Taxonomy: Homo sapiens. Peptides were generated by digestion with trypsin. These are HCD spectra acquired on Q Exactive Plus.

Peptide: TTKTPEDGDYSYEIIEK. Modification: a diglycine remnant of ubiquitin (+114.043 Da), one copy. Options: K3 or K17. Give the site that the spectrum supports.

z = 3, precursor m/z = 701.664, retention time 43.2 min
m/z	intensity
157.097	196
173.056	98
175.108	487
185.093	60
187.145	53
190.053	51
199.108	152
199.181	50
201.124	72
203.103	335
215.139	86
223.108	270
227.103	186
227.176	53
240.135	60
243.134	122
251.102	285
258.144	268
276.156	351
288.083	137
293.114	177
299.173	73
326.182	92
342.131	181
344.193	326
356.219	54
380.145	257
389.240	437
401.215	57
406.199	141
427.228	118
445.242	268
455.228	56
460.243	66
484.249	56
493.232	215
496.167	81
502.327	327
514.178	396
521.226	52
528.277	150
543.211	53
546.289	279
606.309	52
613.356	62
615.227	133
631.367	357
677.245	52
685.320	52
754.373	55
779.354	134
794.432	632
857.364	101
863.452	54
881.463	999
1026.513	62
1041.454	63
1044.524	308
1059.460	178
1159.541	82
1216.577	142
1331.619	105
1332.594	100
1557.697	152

The assignment to K3 agrees with y3 at 389.240, y6 at 794.432 and y7 at 881.463, while the assignment to K17 does not. Site: K3. Peptide: TTK(gg)TPEDGDYSYEIIEK.

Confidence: 0.99
Ion assignments: 276.156 y2; 389.240 y3; 502.327 y4; 631.367 y5; 794.432 y6; 881.463 y7; 1044.524 y8; 1216.577 y10; 1557.697 y13; 779.354 y13(2+); 203.103 b2; 445.242 b3; 546.289 b4; 1059.460 b9; 258.144 y2-H2O; 613.356 y5-H2O; 863.452 y7-H2O; 1026.513 y8-H2O; 185.093 b2-H2O; 427.228 b3-H2O; 528.277 b4-H2O; 754.373 b6-H2O; 1041.454 b9-H2O; 521.226 b9-H2O(2+); 175.108 a2; 173.056 internal DG; 199.108 internal TP; 199.181 internal II-CO; 215.139 internal EI-CO; 223.108 internal YS-CO; 227.103 internal PE; 227.176 internal II; 243.134 internal EI; 251.102 internal YS; 288.083 internal DGD; 293.114 internal YE; 326.182 internal TK(gg)-H2O; 342.131 internal PED; 344.193 internal TK(gg); 356.219 internal EII; 380.145 internal SYE; 406.199 internal YEI; 493.232 internal SYEI; 514.178 internal PEDGD; 543.211 internal YSYE; 677.245 internal PEDGDY